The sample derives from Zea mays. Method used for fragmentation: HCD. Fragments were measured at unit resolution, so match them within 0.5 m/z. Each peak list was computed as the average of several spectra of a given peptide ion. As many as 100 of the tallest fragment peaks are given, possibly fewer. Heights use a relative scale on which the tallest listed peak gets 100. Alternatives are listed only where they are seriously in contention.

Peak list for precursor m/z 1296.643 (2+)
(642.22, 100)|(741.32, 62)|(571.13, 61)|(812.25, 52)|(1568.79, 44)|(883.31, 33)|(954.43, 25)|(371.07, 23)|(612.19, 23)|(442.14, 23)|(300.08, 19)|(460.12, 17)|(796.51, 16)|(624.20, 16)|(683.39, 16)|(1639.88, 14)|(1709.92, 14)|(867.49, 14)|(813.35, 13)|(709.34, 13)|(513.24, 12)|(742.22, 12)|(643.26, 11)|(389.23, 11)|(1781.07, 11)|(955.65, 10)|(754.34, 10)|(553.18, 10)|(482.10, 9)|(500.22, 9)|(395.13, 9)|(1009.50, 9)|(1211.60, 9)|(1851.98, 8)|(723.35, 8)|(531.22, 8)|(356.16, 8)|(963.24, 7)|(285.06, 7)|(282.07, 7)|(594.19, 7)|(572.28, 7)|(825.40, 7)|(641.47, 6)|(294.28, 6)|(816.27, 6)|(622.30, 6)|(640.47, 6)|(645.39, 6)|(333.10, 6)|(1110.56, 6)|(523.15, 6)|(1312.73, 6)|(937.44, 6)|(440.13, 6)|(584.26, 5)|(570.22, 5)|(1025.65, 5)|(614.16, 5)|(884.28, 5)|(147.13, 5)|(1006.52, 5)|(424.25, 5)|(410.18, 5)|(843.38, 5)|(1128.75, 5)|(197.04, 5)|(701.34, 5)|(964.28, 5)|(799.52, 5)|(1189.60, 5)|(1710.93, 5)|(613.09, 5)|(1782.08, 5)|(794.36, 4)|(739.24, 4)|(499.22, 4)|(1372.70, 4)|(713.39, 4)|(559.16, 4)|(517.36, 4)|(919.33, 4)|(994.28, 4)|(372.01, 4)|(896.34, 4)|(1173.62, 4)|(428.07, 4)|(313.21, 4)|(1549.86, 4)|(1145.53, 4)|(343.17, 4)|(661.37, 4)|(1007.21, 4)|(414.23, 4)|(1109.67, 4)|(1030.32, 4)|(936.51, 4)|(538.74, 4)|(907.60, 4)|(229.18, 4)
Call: (+42.01)-SAPSDAAVAAAAPASTTTAAASSGGLTFK
Probability correct: 99%
Formula: C110H178N30O42 | Theoretical neutral mass: 2591.2715 Da | Matched intensity: 56% | Bonds covered: 19 of 28 | Order taken from the database: S1-D5, P13-S15, G24-L26
Peak annotations: 642.22 [b7], 741.32 [b8], 571.13 [b6], 812.25 [b9], 883.31 [b10], 954.43 [b11], 796.51 [y8], 624.20 [b7-H2O], 1709.92 [y19], 867.49 [y9], 813.35 [b9 M+1], 709.34 [y7], 742.22 [b8 M+1], 643.26 [b7 M+1], 1781.07 [y20], 553.18 [b6-H2O], 482.10 [b5-H2O], 500.22 [b5], 395.13 [y3], 1009.50 [y11], 1211.60 [y13], 1851.98 [y21], 723.35 [b8-H2O], 572.28 [b6 M+1], 294.28 [y2], 622.30 [y6], 1110.56 [y12], 1312.73 [y14], 1025.65 [b12], 614.16 [a7], 884.28 [b10 M+1], 147.13 [y1], 1710.93 [y19 M+1], 1782.08 [y20 M+1], 794.36 [b9-H2O], 713.39 [a8], 1549.86 [y17-H2O], 936.51 [b11-H2O]